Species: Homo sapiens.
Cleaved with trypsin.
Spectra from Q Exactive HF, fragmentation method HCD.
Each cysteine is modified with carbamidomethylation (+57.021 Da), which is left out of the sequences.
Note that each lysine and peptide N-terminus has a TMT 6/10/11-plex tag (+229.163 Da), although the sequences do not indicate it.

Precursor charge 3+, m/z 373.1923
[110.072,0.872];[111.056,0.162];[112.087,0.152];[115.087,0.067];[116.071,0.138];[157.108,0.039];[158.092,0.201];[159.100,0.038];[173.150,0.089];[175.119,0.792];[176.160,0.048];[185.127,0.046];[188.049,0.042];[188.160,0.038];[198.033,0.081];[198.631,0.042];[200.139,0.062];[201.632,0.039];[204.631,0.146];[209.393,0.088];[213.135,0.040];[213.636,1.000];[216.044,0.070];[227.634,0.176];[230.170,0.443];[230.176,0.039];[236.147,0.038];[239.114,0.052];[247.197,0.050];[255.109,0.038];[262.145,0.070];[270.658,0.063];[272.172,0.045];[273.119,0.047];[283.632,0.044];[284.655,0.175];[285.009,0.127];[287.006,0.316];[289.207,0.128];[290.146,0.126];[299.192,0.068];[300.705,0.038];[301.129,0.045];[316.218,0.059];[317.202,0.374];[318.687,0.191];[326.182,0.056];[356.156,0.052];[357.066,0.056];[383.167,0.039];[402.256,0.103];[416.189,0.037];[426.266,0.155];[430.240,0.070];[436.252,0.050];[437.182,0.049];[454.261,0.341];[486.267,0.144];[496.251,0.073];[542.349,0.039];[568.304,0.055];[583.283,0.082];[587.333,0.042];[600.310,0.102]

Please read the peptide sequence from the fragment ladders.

The uncharged mass of the precursor at m/z 373.1923 (3+) is 1116.555 Da.

y ladder from the C-terminus, baseline water + proton = 19.018:
y1 175.119: +156.101 = R
y2 290.146: +115.027 = D
y3 437.182: +147.036 = M(+15.99)
Subtracting the last y ion from MH+: 680.38 = an unread stretch

With a proton (1.007) as the starting point, the b ladder from the N-terminus reads:
b1 317.202: +316.195 = S with the terminal +229.16
b2 454.261: +137.059 = H
b3 568.304: +114.043 = N

Between the cleavages of b 568.304 and y 437.182, by the precursor mass: 113.08 = L/I

The matched peptide reads SHNLM[+15.9949]DR and has a calculated mass of 1116.555 Da. These steps cannot tell L from I.

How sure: 0.99
Annotation: 110.072: H immonium; 112.087: R-NH3 immonium; 157.108: y1-H2O; 158.092: y1-NH3; 175.119: y1; 227.634: b2++; 230.170: intact tag; 273.119: y2-NH3; 284.655: b3++; 289.207: a1; 290.146: y2; 317.202: b1; 426.266: a2; 436.252: b2-H2O; 437.182: y3; 454.261: b2; 486.267: y4-CH4SO; 568.304: b3; 600.310: y5-CH4SO